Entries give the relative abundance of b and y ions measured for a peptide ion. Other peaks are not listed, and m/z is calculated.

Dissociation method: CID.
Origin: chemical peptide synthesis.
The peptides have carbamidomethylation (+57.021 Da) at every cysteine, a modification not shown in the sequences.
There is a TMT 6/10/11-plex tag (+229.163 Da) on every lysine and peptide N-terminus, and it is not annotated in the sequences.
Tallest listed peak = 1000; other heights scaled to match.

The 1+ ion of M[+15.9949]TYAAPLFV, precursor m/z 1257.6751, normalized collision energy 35
783.391  1000 b5; 1140.596  440 b8; 712.354  330 b4; 993.528  230 b7
641.317  120 b3; 475.292  20 y4; 478.253  20 b2; 880.444  20 b6
377.206  10 b1; 881.477  10 y8

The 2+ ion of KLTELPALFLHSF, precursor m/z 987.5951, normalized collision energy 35
736.468  1000 b9(2+); 662.934  820 b8(2+); 861.540  740 b11(2+); 1585.013  680 b10
1043.687  580 b5; 793.010  570 b10(2+); 905.056  540 b12(2+); 1471.929  370 b9
606.392  360 b7(2+); 930.602  340 b4; 1324.860  310 b8; 931.504  300 y8
1044.588  260 y9; 1211.776  160 b7; 522.797  140 y9(2+); 390.177  130 y3
570.873  80 b6(2+); 587.428  80 b1; 466.255  70 y8(2+); 650.330  70 y5
700.512  60 b2; 763.414  60 y6; 503.261  50 y4; 801.560  50 b3
1274.678  30 y11; 1387.762  30 y12; 834.451  20 y7; 1140.739  20 b6
1173.630  10 y10

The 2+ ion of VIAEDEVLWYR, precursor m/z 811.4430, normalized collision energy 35
865.457  1000 y6; 757.429  970 b5; 1293.647  790 y10; 1098.624  560 b8
1180.563  550 y9; 886.472  460 b6; 329.239  420 b1; 985.540  410 b7
736.414  380 y5; 442.323  300 b2; 642.402  290 b4; 980.484  270 y7
1109.526  210 y8; 513.360  180 b3; 524.262  120 y3; 1284.704  110 b9
637.346  100 y4; 1447.767  80 b10; 338.182  50 y2; 490.745  50 y7(2+)

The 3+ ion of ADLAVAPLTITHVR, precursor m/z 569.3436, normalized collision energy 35
468.785  1000 y8(2+); 770.461  830 b6; 699.424  480 b5; 600.355  410 b4
936.562  410 y8; 726.426  340 y6; 512.294  240 y4; 504.303  210 y9(2+)
625.378  180 y5; 411.246  100 y3; 766.456  80 b13(2+); 839.510  80 y7
363.716  60 y6(2+); 529.318  40 b3; 1007.600  40 y9; 274.187  30 y2
553.838  30 y10(2+); 589.356  30 y11(2+); 416.234  20 b2; 420.259  20 y7(2+)
716.922  20 b12(2+); 980.598  20 b8; 175.119  10 y1; 301.207  10 b1
313.193  10 y5(2+)

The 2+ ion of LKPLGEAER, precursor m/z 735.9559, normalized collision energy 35
771.400  1000 y7; 700.512  960 b2; 1296.793  920 b8; 1096.713  850 b6
648.900  670 b8(2+); 375.199  560 y3; 1128.657  350 y8; 548.860  240 b6(2+)
455.828  220 b4(2+); 564.832  200 y8(2+); 343.254  170 b1; 910.649  170 b4
584.379  160 b7(2+); 1167.750  150 b7; 967.670  110 b5; 561.263  100 y5
674.347  100 y6; 504.241  40 y4; 797.565  40 b3; 304.162  30 y2
484.339  30 b5(2+); 386.203  20 y7(2+)

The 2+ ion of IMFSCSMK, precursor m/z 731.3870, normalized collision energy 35
1119.520  1000 y7; 841.411  680 y5; 988.479  680 y6; 343.254  540 b1
376.276  460 y1; 621.363  420 b3; 474.295  380 b2; 708.395  380 b4
754.379  310 y4; 594.348  270 y3; 1086.498  200 b7; 955.458  180 b6
507.316  160 y2; 868.426  130 b5; 560.264  30 y7(2+); 377.693  10 y4(2+)

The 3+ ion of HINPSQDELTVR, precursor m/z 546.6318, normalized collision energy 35
594.356  1000 b3; 522.770  830 y9(2+); 297.682  480 b3(2+); 732.389  410 y6
860.447  370 y7; 389.724  310 b5(2+); 375.235  230 y3; 367.229  190 b1
480.313  160 b2; 488.319  160 y4; 617.362  160 y5; 511.267  140 b7(2+)
346.208  130 b4(2+); 1044.532  130 y9; 453.753  120 b6(2+); 575.788  120 b8(2+)
579.791  80 y10(2+); 632.330  80 b9(2+); 430.727  70 y7(2+); 778.441  60 b5
947.479  60 y8; 274.187  30 y2; 682.854  30 b10(2+); 175.119  20 y1
366.698  20 y6(2+); 636.333  20 y11(2+); 474.243  10 y8(2+)

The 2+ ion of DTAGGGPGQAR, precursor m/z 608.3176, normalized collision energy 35
585.310  1000 y6; 871.438  810 y10; 688.346  760 b6; 345.197  540 b1
699.353  420 y8; 770.390  410 y9; 517.282  290 b3; 970.479  290 b9
1041.516  270 b10; 631.325  260 b5; 446.245  240 b2; 574.303  210 b4
842.421  150 b8; 528.289  140 y5; 642.332  100 y7; 436.223  60 y10(2+)
785.399  50 b7; 175.119  40 y1; 246.156  30 y2; 374.215  30 y3
385.699  20 y9(2+); 431.236  20 y4

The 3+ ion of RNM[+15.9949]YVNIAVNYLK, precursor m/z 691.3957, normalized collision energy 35
604.326  1000 b8(2+); 489.360  625 y2; 766.466  625 y4; 710.882  594 b10(2+)
653.861  562 b9(2+); 376.276  500 y1; 792.414  500 b11(2+); 568.808  438 b7(2+)
652.423  438 y3; 865.534  312 y5; 512.266  156 b6(2+); 936.572  156 y6
582.353  125 y8(2+); 848.956  125 b12(2+); 647.350  62 b3; 909.481  62 b5
1207.646  62 b8; 433.271  31 y5(2+); 1023.524  31 b6; 1136.608  31 b7

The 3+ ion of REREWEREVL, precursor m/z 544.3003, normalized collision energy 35
336.211  1000 b3(2+); 558.293  565 b6(2+); 516.314  522 y4; 386.271  261 b1
515.314  217 b2; 831.436  217 y6; 960.479  217 y7; 480.743  174 y7(2+)
623.315  174 y9(2+); 671.415  174 b3; 400.732  130 b4(2+); 231.170  87 y2
493.772  87 b5(2+); 636.344  87 b7(2+); 645.357  87 y5; 750.399  87 b9(2+)
258.661  43 y4(2+)